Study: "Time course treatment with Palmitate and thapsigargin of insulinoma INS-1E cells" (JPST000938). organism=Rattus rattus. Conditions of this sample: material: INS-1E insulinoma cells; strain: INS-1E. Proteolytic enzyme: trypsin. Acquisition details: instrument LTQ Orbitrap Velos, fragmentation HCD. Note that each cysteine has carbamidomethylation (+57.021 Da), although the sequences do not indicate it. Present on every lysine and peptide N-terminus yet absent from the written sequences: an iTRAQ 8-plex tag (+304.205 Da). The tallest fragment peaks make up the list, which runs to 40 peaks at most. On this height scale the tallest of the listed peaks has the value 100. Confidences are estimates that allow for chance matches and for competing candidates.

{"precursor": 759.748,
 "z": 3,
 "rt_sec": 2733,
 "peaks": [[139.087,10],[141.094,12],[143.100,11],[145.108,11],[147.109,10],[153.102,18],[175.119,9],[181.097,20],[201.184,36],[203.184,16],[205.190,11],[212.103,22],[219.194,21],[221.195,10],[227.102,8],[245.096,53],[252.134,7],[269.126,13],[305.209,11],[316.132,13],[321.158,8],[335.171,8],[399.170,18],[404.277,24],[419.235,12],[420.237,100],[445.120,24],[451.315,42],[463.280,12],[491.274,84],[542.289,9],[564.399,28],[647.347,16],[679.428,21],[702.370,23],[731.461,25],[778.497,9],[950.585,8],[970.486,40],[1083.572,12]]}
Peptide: DAPNGPNLPM[Oxidation]ATVDIK (prob. 99%)
Modified residues: oxidation on M10
Molecular formula: C85[13C]14H165N25[15N]2O31S
Calculated monoisotopic mass: 2276.2296 Da
Matched intensity: 58%
Backbone bonds with an ion: 10 of 15
Precursor neutral mass: 2276.222 Da
Fragment ions:
int. PN	212.103
int. PM[Oxidation]	245.096
int. PNG	269.126
tag ion	305.209
int. PM[Oxidation]A	316.132
b1	420.237
y1	451.315
a2	463.280
b2	491.274
y2	564.399
y3	679.428
b4	702.370
y4	778.497
y6	950.585
b7	970.486
b8	1083.572